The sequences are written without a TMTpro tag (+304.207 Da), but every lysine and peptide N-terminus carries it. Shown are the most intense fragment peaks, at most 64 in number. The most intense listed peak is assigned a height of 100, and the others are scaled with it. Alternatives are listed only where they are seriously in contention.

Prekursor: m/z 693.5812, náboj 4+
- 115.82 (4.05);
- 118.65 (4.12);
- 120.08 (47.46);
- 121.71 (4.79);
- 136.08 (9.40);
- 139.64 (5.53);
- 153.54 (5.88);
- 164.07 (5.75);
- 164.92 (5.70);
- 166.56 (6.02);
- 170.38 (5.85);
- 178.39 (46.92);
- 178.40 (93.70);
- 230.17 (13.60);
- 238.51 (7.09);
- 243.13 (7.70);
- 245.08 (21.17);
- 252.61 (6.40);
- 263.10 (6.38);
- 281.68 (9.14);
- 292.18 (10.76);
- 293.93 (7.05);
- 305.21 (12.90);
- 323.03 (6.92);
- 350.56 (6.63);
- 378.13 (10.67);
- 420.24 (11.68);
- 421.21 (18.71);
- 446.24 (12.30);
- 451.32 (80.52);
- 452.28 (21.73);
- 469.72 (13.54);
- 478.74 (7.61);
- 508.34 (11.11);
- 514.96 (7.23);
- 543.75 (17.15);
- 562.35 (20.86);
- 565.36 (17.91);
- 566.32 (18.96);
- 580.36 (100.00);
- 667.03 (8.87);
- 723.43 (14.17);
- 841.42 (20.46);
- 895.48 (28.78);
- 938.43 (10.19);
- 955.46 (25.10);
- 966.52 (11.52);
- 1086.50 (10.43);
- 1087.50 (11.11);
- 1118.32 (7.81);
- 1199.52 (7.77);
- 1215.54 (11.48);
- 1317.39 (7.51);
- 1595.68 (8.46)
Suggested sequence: FNQM[+15.9949]NMEEDEFDDLLEK
Confidence in the match: 99%
Modifications: oxidation on M4 | Molecular formula: C107[13C]14H185N23[15N]4O42S2 | Calculated monoisotopic mass: 2770.2963 Da | Mass error: -0.2 ppm | Matched intensity: 49% | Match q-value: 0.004 | Organism: Saccharomyces cerevisiae
Interpreted peaks: 120.08 imm. F | 243.13 int(LE) | 245.08 int(ED) | 263.10 int(FD) | 281.68 y2-H2O^2 | 305.21 intact tag | 378.13 int(FDD) | 451.32 y1 | 452.28 b1 | 562.35 y2-H2O | 566.32 b2 | 580.36 y2 | 841.42 b4 | 938.43 b5-NH3 | 955.46 b5 | 1086.50 b6 | 1087.50 b6 iso1 | 1215.54 b7

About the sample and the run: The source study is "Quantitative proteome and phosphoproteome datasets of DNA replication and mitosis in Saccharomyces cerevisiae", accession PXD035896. The sample was sourced from Saccharomyces cerevisiae. The study profiles proteome and phosphoproteome changes during S-phase progression and mitotic arrest in budding yeast. Triplicate cultures were synchronized in G1 with alpha factor and released into fresh medium (harvested at 30 and 40 min, early and late S-phase) or into nocodazole (harvested at 90 min, mitotic arrest). Samples were multiplexed with TMT isobaric tags. Proteins were subjected to digestion with trypsin. Fragmentation mode: HCD.